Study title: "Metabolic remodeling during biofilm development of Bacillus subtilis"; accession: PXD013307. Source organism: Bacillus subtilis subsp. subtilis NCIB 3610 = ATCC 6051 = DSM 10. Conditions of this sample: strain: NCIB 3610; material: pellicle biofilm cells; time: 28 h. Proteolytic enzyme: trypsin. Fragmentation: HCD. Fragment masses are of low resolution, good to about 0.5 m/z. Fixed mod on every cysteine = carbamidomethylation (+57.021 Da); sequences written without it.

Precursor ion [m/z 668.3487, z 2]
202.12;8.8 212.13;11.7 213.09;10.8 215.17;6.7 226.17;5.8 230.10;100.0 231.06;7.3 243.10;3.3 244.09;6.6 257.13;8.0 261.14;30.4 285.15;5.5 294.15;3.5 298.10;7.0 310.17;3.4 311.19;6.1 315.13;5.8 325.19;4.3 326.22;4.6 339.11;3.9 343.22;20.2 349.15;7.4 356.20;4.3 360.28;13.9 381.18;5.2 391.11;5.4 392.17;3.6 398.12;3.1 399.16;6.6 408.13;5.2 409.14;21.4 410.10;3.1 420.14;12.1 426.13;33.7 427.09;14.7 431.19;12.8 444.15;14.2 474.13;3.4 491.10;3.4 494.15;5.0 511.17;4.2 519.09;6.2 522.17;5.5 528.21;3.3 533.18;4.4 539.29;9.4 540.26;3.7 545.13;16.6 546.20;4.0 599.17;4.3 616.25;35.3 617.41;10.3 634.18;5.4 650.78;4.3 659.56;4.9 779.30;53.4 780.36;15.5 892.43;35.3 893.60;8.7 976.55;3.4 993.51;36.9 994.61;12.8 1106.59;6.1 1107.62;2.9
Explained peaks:
261.14	y2 +NK
360.28	y3 +V
431.19	y4 +A
545.13	y5 +N
616.25	y6 +A
779.30	y7 +Y
892.43	y8 +L
993.51	y9 +T
1106.59	y10 +L
230.10	b2 +DN
444.15	b4 +LT
243.10	y2-H2O
244.09	y2-NH3
528.21	y5-NH3
599.17	y6-NH3
212.13	b2-H2O
325.19	b3-H2O
326.22	b3-NH3
426.13	b4-H2O
539.29	b5-H2O
202.12	a2
315.13	a3
343.22	b3 or y3-NH3
546.20	y5 iso1
617.41	y6 iso1
780.36	y7 iso1
893.60	y8 iso1
994.61	y9 iso1
1107.62	y10 iso1
Peptide: DNLTLYANAVNK (very high)
Modified residues: none; Molecular formula: C58H94N16O20; Calculated mass: 1334.6830 Da; Share of listed intensity explained: 71%; Backbone bonds with an ion: 9 of 11; Protein match: Probable siderophore-binding lipoprotein YfiY (yfiY, O31567); Organism: Bacillus subtilis; Measured neutral mass: 1334.683 Da; Order not fixed by the main ion series: D1-N2, N11-K12